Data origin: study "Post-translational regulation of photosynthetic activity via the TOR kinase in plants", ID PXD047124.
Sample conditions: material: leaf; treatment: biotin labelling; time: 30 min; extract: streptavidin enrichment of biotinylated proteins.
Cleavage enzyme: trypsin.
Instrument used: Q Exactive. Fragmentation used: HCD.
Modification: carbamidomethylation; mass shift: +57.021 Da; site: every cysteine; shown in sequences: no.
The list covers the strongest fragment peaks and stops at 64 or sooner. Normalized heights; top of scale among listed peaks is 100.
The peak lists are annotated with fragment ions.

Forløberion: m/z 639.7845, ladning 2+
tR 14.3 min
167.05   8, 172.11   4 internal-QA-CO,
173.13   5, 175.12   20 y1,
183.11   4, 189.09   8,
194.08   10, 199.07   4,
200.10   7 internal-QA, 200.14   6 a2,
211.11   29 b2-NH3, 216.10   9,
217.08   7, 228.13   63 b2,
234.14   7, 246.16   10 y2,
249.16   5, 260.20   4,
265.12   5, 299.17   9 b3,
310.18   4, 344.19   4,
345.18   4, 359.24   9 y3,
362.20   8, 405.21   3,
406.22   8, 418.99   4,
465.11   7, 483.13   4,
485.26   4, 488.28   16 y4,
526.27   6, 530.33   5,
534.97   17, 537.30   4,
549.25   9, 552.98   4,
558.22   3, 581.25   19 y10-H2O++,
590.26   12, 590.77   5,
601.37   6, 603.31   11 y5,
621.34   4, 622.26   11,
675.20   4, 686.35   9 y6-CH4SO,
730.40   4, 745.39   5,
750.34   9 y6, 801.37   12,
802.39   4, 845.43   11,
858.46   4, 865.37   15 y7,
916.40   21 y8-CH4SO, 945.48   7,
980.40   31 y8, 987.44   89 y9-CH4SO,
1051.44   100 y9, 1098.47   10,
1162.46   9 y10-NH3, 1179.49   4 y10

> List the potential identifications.
VQADDM[+15.9949]DELAR, very strong

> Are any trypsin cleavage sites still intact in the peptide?
It has none.

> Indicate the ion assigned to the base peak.
It is y9 at m/z 1051.44: the last 9 residues (ADDMDELAR), charge 1+.